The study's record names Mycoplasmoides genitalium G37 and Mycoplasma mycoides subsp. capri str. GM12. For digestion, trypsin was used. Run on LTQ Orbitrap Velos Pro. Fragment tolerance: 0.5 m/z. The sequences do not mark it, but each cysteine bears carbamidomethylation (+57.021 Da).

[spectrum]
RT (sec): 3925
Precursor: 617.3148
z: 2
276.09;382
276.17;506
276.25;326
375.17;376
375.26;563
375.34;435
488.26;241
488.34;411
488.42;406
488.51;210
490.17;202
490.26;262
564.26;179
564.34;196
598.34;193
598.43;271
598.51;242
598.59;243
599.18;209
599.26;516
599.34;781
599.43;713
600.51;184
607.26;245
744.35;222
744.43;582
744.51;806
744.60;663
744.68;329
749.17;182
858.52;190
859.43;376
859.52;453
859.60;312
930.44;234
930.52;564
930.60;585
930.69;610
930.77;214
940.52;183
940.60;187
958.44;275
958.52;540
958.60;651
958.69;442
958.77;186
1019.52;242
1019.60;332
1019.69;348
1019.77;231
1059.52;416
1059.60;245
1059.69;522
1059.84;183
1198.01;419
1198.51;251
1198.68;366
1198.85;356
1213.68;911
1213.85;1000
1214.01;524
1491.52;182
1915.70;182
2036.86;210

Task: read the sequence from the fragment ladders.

The precursor at m/z 617.3148 with charge 2+ has a neutral mass of 1232.615 Da.

y series | from C-terminus | start H2O + H+ (19.018):
y ion 375.26: +356.24 = a gap, not read here
y ion 488.34: +113.08 = L/I
y ion 744.51: +256.17 = maybe K/Q + K/Q
y ion 930.69: +186.18 = W
y ion 1059.69: +129.00 = E
Remaining mass between the last y ion and MH+: 173.93 = maybe S + S

b-ion series, N-terminus onward, starting at 1.007 (a proton):
b ion 490.26: +489.25 = a gap, not read here
b ion 859.52: +369.26 = a gap, not read here
b ion 958.60: +99.08 = V
Gap from the last b ion to MH+ - H2O: 257.01 = maybe A + W, or C(+57.02) + P, or E + K/Q, or R + T; order not shown

Reading, N- to C-terminus: <173.93>EW<256.17>LV<257.01> (unresolved stretches are given as masses). Read L as L or I.

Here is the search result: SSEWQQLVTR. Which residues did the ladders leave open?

SS weighs 174.064, for the gap of 173.93.
QQ weighs 256.117, for the gap of 256.17.
TR weighs 257.149, for the gap of 257.01.
Peptide mass: 1232.615 Da (calculated).

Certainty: 0.99
Peak labels:
276.09  y2 or a3
375.26  y3
488.34  y4
490.26  b4
598.43  y5-H2O
744.51  y6
859.52  b7
930.69  y7
940.60  b8-H2O
958.60  b8
1059.69  y8